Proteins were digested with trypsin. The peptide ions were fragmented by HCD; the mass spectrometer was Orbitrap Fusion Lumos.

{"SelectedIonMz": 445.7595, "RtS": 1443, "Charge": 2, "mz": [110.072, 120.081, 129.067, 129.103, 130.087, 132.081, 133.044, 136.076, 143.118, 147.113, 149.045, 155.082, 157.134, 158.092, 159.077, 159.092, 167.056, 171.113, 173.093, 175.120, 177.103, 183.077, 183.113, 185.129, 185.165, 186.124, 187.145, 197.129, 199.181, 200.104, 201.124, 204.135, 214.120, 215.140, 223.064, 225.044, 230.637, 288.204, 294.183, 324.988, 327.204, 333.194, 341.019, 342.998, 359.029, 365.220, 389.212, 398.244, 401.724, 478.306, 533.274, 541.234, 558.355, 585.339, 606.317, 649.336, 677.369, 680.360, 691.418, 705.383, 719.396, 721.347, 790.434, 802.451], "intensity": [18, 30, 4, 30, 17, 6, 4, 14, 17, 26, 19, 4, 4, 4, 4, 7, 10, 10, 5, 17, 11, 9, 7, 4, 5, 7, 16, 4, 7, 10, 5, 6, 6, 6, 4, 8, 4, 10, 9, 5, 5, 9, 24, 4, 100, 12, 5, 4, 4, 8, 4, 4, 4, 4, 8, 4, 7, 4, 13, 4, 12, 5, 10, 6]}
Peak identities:
120.081: imm F
129.103: y1-H2O
130.087: y1-NH3
147.113: y1
183.077: b2-NH3
200.104: b2
294.183: y2
327.204: int. NVI
365.220: y3
398.244: int. NVIA
401.724: y7-NH3++
478.306: y4
691.418: y6
802.451: y7-NH3
Leading candidate: AQNVIAFK
Est. probability: 99%
Formula: C41H67N11O11; Theoretical neutral mass: 889.5022 Da; Precursor error: +2.6 ppm; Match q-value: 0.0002